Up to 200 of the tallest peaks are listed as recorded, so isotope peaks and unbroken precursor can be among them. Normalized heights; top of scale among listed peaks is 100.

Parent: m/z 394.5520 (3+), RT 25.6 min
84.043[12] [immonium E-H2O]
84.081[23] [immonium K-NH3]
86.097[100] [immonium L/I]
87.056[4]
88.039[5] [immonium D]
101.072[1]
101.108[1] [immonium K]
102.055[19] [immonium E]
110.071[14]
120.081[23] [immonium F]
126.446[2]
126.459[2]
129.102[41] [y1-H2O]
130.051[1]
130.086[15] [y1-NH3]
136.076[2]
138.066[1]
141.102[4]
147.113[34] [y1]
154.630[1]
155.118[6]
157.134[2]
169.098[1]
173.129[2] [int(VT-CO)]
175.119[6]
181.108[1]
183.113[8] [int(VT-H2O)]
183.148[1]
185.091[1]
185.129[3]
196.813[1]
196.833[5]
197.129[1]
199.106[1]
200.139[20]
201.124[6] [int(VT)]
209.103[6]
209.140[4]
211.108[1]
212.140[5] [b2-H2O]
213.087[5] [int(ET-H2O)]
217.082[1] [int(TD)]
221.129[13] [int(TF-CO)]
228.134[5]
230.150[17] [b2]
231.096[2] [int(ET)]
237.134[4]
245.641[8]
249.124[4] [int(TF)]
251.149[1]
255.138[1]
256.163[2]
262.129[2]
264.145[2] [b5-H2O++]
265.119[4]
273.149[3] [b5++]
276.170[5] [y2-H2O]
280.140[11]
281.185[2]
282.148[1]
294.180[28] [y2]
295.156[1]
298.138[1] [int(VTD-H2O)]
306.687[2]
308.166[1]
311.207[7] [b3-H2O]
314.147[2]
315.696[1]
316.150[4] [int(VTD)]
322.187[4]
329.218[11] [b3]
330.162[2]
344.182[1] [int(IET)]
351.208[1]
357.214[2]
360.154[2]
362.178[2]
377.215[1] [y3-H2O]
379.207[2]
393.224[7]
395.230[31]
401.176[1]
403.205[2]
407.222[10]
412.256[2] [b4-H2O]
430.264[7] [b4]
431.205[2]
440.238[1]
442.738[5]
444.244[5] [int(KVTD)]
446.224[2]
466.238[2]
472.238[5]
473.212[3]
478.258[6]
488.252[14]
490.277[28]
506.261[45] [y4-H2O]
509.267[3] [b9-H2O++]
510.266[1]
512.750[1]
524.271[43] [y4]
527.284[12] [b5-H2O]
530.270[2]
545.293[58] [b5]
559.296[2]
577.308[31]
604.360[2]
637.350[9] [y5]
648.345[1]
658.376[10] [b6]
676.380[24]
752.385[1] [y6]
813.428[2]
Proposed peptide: TKVTDIETFK 0.99
PTMs: none | Molecular formula: C53H88N12O18 | Precursor error: +0.2 ppm | Matched intensity: 64% | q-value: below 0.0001 | Protein match: Elongation factor Tu (SMACR_02588, A0A8S8ZRP3) | Order not fixed by the main ion series: T1-K2, E7-T8
Likely also present: NLAAHVSPAFR [z=3] - y1 175.119, b2 228.134, y2 322.187, y3 393.224, y4 490.277, y5 577.308, y6 676.380

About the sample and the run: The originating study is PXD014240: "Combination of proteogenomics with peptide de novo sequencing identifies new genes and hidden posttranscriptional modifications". The sample material stems from Sordaria macrospora. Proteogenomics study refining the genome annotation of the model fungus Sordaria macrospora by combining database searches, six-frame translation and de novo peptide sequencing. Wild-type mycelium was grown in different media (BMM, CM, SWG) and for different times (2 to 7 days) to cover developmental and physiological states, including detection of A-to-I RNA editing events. The sample: strain: R19027 (wild type); genotype: wild type; genome: PRJNA391581; material: mycelium; time: 7 days; medium: BMM liquid medium; method: trypsin digestion, pH 8. For digestion, trypsin was used.